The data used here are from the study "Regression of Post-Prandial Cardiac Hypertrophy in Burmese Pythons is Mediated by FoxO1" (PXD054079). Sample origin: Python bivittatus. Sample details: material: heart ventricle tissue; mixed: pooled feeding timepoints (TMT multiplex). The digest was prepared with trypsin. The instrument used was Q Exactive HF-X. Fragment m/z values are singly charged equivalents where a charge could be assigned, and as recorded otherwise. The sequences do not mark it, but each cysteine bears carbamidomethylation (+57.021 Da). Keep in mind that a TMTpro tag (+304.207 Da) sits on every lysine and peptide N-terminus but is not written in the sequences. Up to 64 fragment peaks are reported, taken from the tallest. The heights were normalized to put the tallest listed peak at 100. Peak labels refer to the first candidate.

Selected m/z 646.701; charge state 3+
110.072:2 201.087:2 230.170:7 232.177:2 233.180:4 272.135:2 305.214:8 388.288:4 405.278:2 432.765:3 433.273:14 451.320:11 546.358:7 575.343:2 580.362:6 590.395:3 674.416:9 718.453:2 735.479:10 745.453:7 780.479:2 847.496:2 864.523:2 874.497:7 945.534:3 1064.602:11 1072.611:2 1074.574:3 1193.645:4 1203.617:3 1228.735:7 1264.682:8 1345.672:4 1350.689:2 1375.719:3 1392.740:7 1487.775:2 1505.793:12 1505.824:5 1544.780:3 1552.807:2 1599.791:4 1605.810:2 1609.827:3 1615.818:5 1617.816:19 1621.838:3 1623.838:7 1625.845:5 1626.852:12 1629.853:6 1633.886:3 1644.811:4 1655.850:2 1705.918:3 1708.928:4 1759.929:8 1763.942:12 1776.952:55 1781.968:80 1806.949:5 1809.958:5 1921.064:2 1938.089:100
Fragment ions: 451.320 (y1 +K) | 735.479 (y3 +QR) | 864.523 (y4 +E) | 432.765 (y4^2+) | 1064.602 (y6 +AE) | 1193.645 (y7 +E) | 1264.682 (y8 +A) | 1392.740 (y9 +Q) | 1505.824 (y10 +L) | 433.273 (b1 +Q) | 546.358 (b2 +L) | 674.416 (b3 +Q) | 745.453 (b4 +A) | 874.497 (b5 +E) | 945.534 (b6 +A) | 1074.574 (b7 +E) | 1203.617 (b8 +E) | 1487.775 (b10 +QR) | 590.395 (y2-NH3) | 718.453 (y3-NH3) | 847.496 (y4-NH3) | 1375.719 (y9-NH3) | 405.278 (a1) | 1938.089 (parent) | 305.214 (whole tag)
Sequence: QLQAEAEEQRK
Confidence: 99%
Alternative assignments: n/a
Chemical formula: C70[13C]14H142N20[15N]4O27 | Matched intensity: 43% | Cleavages seen: 9 of 10 | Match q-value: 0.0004 | From protein: Leucine-rich repeat-containing protein 47 (LRRC47, A0A9F2WK42)